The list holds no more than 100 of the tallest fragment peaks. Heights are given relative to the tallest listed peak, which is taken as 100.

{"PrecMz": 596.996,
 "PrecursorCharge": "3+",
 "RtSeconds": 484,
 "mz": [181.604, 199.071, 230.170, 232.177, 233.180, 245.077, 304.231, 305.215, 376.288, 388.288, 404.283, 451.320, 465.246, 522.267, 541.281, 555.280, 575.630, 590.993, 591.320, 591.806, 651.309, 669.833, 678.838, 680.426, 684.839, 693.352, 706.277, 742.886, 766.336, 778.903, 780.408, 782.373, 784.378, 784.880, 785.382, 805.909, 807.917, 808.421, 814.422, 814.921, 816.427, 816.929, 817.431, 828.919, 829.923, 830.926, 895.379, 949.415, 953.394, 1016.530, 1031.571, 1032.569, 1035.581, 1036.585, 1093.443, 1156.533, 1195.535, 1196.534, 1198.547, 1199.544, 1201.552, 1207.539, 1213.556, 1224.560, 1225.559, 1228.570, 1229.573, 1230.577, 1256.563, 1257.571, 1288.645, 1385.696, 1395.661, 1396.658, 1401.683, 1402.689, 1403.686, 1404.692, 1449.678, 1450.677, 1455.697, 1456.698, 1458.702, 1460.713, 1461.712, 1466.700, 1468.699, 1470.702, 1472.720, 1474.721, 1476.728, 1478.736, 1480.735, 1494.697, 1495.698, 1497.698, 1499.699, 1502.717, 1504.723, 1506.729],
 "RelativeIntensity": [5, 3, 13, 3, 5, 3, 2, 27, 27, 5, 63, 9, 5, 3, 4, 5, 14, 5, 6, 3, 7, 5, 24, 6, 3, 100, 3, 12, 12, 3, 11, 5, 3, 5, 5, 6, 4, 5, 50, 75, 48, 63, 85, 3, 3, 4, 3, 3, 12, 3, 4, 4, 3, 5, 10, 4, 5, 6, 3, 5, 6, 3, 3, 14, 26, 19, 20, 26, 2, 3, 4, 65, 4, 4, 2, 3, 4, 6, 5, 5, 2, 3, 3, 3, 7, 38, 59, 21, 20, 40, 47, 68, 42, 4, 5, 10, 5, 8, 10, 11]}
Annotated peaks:
m/z 305.215: intact tag
m/z 376.288: a1
m/z 404.283: b1
m/z 451.320: y1
m/z 590.993: precursor-H2O(3+)
m/z 591.320: precursor-NH3(3+)
m/z 680.426: y3
m/z 684.839: y10-NH3(2+)
m/z 693.352: y10(2+)
m/z 814.422: y4-NH3
m/z 1016.530: y6
m/z 1288.645: y9
m/z 1385.696: y10
Candidate sequences:
- [+304.2071]-VPSGQNAETQK[+304.2071], carrying a sodium ion in place of a proton (+21.982 Da) at an undetermined site | 80%
Observed mass: 1787.966 Da

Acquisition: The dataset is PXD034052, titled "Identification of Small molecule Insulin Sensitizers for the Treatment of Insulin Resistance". Origin (species): Mus musculus. Sample conditions: multiplex: pooled TMTpro-16plex channels of mixed experimental conditions. Proteins were subjected to digestion with trypsin. The instrument was Orbitrap Eclipse, and the fragmentation method was HCD.